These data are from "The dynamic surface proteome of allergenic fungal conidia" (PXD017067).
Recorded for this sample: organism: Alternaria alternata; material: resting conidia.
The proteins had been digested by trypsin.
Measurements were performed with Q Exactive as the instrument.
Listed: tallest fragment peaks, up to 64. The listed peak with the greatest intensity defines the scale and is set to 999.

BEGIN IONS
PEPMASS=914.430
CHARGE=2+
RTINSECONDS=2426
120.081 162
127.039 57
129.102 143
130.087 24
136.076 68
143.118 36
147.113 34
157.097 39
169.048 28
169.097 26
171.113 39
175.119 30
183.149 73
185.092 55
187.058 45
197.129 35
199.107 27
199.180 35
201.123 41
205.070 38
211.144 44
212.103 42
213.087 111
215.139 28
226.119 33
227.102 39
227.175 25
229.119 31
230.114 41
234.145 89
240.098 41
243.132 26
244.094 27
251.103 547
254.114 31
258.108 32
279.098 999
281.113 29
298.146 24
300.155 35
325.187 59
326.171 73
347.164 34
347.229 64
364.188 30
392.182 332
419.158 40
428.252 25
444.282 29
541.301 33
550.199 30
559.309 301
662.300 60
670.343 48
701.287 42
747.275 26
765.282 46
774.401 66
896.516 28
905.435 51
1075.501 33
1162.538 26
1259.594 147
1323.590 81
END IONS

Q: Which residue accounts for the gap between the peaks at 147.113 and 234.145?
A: The gap equals 87.032 and corresponds to serine (S), which has a residue mass of 87.032.

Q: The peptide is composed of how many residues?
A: Peptide length = 16 residues.

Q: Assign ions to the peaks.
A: y1 +K (147.113), y2 +S (234.145), y3 +L (347.229), y5 +PD (559.309), y7 +SQ (774.401), y8 +M (905.435), y12 (1323.590), y12++ (662.300), b2 +DY (279.098), b3 +L (392.182), y1-H2O (129.102), y1-NH3 (130.087), y5-H2O (541.301), y6-NH3 (670.343), y11-CH4SO (1162.538), y12-CH4SO (1259.594), a2 (251.103), a3 (364.188), internal PS-CO (157.097), internal LP-CO (183.149), internal PS (185.092), internal LL-CO (199.180), internal LS (201.123), internal LP (211.144), internal PD (213.087), internal QP (226.119), internal LL (227.175), internal DL (229.119), internal PDL (326.171), internal PSSM(+15.99) (419.158), internal PSSM(+15.99)M (550.199), immonium Y (136.076)

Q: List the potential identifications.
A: DYLLPSSM(+15.99)MSQPDLSK, 95%

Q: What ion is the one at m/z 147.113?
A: The signal at m/z 147.113 is annotated y1: the last residue (K), charge 1+.

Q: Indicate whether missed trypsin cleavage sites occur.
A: Zero missed sites.